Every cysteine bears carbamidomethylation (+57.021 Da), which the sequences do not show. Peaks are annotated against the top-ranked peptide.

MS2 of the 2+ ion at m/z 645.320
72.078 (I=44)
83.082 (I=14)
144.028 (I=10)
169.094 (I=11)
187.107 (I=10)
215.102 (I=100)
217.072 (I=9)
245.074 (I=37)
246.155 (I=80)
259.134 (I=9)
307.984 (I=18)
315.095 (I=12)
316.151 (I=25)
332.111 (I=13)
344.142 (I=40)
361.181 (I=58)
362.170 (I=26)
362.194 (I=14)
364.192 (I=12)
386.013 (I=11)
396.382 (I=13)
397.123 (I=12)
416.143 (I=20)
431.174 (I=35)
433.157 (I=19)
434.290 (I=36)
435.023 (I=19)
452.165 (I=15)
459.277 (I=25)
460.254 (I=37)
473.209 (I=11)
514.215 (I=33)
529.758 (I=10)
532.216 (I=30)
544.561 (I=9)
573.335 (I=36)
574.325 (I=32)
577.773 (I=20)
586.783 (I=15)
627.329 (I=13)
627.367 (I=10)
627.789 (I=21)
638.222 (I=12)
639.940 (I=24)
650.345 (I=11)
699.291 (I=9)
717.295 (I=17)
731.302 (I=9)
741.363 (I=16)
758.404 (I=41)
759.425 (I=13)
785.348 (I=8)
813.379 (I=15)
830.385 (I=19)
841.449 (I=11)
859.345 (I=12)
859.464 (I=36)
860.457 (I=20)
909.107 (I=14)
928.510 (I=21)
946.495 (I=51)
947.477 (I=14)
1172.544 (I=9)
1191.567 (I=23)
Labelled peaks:
ion	m/z
y2	246.155
y3	361.181
y4	460.254
y5	573.335
y7	758.404
y8	859.464
y9	946.495
b2	215.102
b3	344.142
b4	431.174
b5	532.216
b7	717.295
b8	830.385
y8-H2O	841.449
y10-NH3(2+)	529.758
y11-H2O	1172.544
y11-H2O(2+)	586.783
b5-H2O	514.215
b7-H2O	699.291
a2	187.107
a3	316.151
int(DE)	245.074
int(DEST)	433.157
imm V	72.078
Top hit: VDESTGQIVDAR 0.99
Formula: C52H88N16O22 | Cleavages seen: 8 of 11 | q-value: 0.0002 | From protein: Iron-sulfur cluster assembly protein (L484_015026, W9RQC1) | Neutral mass: 1288.625 Da

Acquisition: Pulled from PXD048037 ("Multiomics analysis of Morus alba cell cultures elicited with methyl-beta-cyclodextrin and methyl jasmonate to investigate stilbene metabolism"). Biological source: Morus alba. The sample: material: suspension culture cells; extract: total protein, phenol extraction, tryptic digest. Cleavage enzyme: trypsin. Mass spectrometer: 6550 iFunnel Q-TOF LC/MS. Fragmentation method: CID.